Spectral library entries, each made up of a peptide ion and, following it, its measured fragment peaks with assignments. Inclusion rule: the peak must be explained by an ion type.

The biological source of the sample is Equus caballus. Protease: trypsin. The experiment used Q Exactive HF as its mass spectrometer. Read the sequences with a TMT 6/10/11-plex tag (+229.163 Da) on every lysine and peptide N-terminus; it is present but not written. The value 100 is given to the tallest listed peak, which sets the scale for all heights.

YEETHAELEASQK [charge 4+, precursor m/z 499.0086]
110.072:100 immonium H / 545.256:87 b7 2+ / 376.275:83 y1 /
445.216:69 b5 2+ / 480.735:46 b6 2+ / 230.170:45 intact tag /
752.366:45 b4 / 487.307:32 y2-NH3 / 504.334:23 y2 /
651.319:20 b3 / 436.211:16 b5-H2O 2+ / 601.798:15 b8 2+ /
734.356:9 b4-H2O / 244.158:9 y2-NH3 2+ / 591.366:8 y3 /
889.424:8 b5 / 201.087:7 internal AE / 522.276:7 b2 /
666.318:6 b9 2+ / 623.324:6 a3 / 724.372:5 a4
Confidence in the match: high

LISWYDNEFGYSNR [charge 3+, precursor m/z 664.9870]
136.076:100 immonium Y / 543.370:60 b3 / 596.278:48 y5 /
120.081:48 immonium F / 343.254:40 b1 / 456.338:37 b2 /
230.170:31 intact tag / 159.091:29 immonium W / 743.346:28 y6 /
525.359:20 b3-H2O / 729.448:19 b4 / 175.119:17 y1 /
701.454:16 a4 / 376.193:15 y3 / 1007.539:14 b6 /
711.439:13 b4-H2O / 315.259:12 a1 / 539.257:11 y4 /
272.135:9 y2-NH3 / 158.092:8 y1-NH3 / 359.167:8 y3-NH3 /
428.343:7 a2 / 230.077:7 internal DN / 279.097:6 internal YD /
872.388:6 y7 / 202.082:5 internal SN / 986.429:5 y8
Confidence in the match: high